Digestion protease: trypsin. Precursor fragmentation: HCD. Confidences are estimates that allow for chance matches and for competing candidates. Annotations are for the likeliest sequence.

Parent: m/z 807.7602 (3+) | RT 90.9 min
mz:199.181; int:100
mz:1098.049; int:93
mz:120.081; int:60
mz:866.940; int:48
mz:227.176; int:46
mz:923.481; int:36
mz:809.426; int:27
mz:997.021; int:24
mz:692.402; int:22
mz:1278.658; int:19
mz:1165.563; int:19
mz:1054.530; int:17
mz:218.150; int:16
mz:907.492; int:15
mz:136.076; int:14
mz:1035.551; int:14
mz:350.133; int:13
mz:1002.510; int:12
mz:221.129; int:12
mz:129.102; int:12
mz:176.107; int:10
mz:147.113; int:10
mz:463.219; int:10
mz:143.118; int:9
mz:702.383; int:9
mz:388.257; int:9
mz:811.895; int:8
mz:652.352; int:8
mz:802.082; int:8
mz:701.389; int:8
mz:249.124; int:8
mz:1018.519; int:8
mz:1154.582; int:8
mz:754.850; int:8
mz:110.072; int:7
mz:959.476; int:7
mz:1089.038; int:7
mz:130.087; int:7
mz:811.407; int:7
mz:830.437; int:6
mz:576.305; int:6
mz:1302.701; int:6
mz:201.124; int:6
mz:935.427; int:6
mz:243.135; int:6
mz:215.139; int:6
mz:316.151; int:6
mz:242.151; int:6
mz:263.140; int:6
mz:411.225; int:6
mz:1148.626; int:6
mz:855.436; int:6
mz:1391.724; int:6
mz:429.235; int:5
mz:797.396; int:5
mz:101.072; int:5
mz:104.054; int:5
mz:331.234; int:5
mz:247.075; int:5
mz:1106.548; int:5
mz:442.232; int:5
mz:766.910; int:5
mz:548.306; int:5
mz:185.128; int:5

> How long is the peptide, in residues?
23 residues.

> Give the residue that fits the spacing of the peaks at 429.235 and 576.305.
The gap comes to 147.070. The residue that fits is phenylalanine (F), residue mass 147.068.

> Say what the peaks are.
y1+ at 147.113, y2+ at 218.150, y3+ at 331.234, y4+ at 388.257, y13+ at 1302.701, y14++ at 701.389, y16++ at 809.426, y17++ at 866.940, y18++ at 923.481, y19++ at 997.021, y20++ at 1054.530, y21++ at 1098.049, y22++ at 1154.582, b2+ at 227.176, b4+ at 429.235, b5+ at 576.305, y1-H2O+ at 129.102, y1-NH3+ at 130.087, y2-NH3+ at 201.124, y21-H2O++ at 1089.038, b4-H2O+ at 411.225, a2+ at 199.181, a5+ at 548.306, precursor-NH3+++ at 802.082, int LA at 185.128, int EL-CO at 215.139, int GLA at 242.151, int EL at 243.135, int LSD at 316.151, int SDF at 350.133, int LSDF at 463.219, imm. F at 120.081

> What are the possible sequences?
LLSDFLDSEVSELRTGAAEGLAK
Probability: 0.99
Alternative assignments: none close

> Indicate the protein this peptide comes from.
Condensin complex subunit 3 (NCAPG, Q9BPX3), residues 695 to 717.

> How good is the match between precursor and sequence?
The calculated value is m/z 807.7551, and the resulting error is +6.3 ppm.

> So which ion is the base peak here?
m/z 199.181 corresponds to a2+, i.e. the first 2 residues (LL), charge 1+, minus CO.

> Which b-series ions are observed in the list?
b2, b4 and b5.